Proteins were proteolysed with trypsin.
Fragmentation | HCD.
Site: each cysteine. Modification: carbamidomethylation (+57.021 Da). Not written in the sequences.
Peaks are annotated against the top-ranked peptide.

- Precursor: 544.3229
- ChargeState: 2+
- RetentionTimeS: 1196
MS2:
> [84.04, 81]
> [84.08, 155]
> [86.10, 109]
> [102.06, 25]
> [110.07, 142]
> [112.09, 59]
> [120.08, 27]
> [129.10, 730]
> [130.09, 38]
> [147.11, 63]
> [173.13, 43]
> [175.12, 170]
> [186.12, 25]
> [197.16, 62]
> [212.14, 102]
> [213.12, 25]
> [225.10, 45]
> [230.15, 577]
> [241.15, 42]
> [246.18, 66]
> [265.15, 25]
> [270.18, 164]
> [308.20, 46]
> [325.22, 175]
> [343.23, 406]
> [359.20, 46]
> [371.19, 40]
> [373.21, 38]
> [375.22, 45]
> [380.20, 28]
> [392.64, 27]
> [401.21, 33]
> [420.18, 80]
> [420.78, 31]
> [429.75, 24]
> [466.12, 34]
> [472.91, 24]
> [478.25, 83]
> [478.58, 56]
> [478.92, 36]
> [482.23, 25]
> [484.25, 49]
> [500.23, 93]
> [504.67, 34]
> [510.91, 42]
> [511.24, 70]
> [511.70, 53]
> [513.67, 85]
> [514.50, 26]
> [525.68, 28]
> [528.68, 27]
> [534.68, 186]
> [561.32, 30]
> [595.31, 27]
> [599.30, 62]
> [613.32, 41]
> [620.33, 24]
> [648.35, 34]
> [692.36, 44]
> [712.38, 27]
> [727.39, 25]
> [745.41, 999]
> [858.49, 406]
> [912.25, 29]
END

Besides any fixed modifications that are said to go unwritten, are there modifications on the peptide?
No modifications to list.

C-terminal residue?
Lysine, i.e. K.

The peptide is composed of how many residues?
Residues: 10.

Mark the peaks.
745.41 (y7), 129.10 (y1-H2O), 230.15 (b2), 858.49 (y8), 343.23 (b3), 325.22 (b3-H2O), 84.08 (immonium K-NH3), 86.10 (immonium L/I), 212.14 (b2-H2O), 500.23 (PSSVE internal), 84.04 (immonium E-H2O), 246.18 (y2), 147.11 (y1), 599.30 (PSSVEV internal), 375.22 (y3), 371.19 (PSSV internal), 373.21 (y7²⁺), 130.09 (y1-NH3), 648.35 (y6), 561.32 (y5), 727.39 (y7-H2O), 213.12 (b2-NH3), 102.06 (immonium E), 429.75 (y8²⁺)

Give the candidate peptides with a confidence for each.
TKLPSSVEVK
Conf.: secure, 99%
Other possibilities: n/a

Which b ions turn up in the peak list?
b2 and b3.

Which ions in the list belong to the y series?
y1, y2, y3, y5, y6, y7 and y8.

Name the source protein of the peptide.
Transcription initiation factor TFIID subunit 3 (TAF3, Q5VWG9), residues 513 to 522.